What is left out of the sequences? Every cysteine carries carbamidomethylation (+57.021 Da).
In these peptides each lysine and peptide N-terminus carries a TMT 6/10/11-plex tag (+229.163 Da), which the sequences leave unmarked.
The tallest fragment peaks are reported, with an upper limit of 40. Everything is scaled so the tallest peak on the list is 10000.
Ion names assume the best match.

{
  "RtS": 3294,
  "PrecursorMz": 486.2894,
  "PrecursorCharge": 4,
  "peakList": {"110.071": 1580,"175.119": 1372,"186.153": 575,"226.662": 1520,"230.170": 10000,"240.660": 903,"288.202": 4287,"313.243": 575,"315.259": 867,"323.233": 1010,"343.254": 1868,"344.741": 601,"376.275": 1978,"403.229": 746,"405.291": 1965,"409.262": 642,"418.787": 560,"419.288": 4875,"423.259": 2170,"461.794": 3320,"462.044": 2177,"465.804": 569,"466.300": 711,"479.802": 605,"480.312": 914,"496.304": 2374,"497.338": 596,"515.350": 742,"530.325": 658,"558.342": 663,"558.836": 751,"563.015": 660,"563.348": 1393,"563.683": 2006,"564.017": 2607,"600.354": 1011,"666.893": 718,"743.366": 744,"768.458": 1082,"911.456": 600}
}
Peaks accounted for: y1 +K at 376.275, y3^2+ +LR at 323.233, b3^2+ +KEE at 423.259, b4^2+ +I at 479.802, b5^2+ +T at 530.325, b6^2+ +G at 558.836, y2-NH3 at 515.350, b7-H3PO4^2+ at 600.354, precursor-H3PO4^4+ at 461.794, tag ion at 230.170, precursor-H3PO4^4+ isotope at 462.044
Leading candidate: KEEITGT[Phospho]LRK (95%)
Mods: phosphorylation on T7; Calculated monoisotopic mass: 1941.1269 Da; Mass error: +0.8 ppm; Cleavages seen: 6 of 9; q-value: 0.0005; Protein: Talin-1 (TLN1, Q9Y490); Residues: 138-147; Taxon: Homo sapiens; Residues whose order the peaks leave open: K1-E3, L8-R9

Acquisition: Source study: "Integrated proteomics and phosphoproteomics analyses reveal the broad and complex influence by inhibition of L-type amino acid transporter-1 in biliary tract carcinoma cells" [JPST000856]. The sample material stems from Homo sapiens. Experimental condition: strain: HuCCT1; material: biliary tract cancer cells; extract: IMAC phosphopeptide enrichment. The protease used was trypsin. Acquisition was done on Q Exactive.